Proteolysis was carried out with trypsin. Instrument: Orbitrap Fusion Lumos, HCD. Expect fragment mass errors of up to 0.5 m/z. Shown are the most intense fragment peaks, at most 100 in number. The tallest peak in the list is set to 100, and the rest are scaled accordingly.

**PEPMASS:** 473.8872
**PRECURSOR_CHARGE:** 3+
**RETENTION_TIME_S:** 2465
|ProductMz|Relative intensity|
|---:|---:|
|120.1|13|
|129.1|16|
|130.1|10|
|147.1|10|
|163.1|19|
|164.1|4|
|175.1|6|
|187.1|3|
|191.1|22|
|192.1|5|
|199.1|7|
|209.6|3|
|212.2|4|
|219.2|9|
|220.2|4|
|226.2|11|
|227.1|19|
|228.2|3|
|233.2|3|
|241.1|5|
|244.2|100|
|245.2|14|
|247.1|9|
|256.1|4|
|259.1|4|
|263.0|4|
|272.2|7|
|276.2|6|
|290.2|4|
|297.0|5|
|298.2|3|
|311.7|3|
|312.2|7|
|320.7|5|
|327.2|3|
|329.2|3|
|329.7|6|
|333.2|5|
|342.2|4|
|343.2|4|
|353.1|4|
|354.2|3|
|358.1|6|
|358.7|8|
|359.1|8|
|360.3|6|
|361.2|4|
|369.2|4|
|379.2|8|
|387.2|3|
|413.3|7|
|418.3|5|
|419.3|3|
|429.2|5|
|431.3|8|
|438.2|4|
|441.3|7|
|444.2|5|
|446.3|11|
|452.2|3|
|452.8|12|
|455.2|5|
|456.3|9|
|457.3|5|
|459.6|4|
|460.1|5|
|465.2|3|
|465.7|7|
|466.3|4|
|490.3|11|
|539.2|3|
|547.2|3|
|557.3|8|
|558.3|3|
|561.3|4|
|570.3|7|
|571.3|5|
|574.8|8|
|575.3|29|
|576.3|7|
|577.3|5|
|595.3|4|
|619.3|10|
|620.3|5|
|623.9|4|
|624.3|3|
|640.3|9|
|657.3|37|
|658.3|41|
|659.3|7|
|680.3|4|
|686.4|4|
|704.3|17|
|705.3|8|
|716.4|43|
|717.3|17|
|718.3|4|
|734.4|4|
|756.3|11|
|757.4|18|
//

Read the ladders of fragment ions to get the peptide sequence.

Precursor: m/z 473.8872; charge: 3+; neutral mass: 1418.640 Da.

y series, C-terminal end first, starting from the mass of water plus a proton (19.018):
y1 147.1: +128.1 = K/Q
y2 244.2: +97.1 = P
y4 490.3: +246.1 = a gap that could be D + M, or F + V, or M(+15.99) + V
y5 619.3: +129.0 = E
y6 716.4: +97.1 = P
The gap from the last y ion to the whole peptide (MH+) is 703.2, which corresponds to residues left unassigned

Beginning at a proton (1.007), read the b ions from the N-terminus:
b2 276.2: +275.2 = a gap that could be C(+57.02) + D, or F + K/Q, or K/Q + M(+15.99)
b3 333.2: +57.0 = G
b4 446.3: +113.1 = L/I
b5 575.3: +129.0 = E
b6 704.3: +129.0 = E

Sequence with mass gaps: [gap 275.2]GLEEPE[gap 246.1]P(K/Q). Leu and Ile weigh the same, so both are written L.

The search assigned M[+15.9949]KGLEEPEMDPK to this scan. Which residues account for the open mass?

- M[+15.9949]K: calculated 275.130, observed 275.2
- MD: calculated 246.067, observed 246.1
The whole peptide comes to 1418.642 Da, against 1418.640 measured.

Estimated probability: 0.99
Peak assignments: 120.1 a1+, 129.1 y1-H2O+, 147.1 y1+, 226.2 y2-H2O+, 227.1 y2-NH3+, 244.2 y2+, 276.2 b2+, 333.2 b3+, 359.1 y3+ or y6++, 446.3 b4+, 490.3 y4+, 575.3 b5+, 576.3 b5+ 13C, 619.3 y5+, 620.3 y5+ 13C, 704.3 b6+, 705.3 b6+ 13C, 716.4 y6+, 717.3 y6+ 13C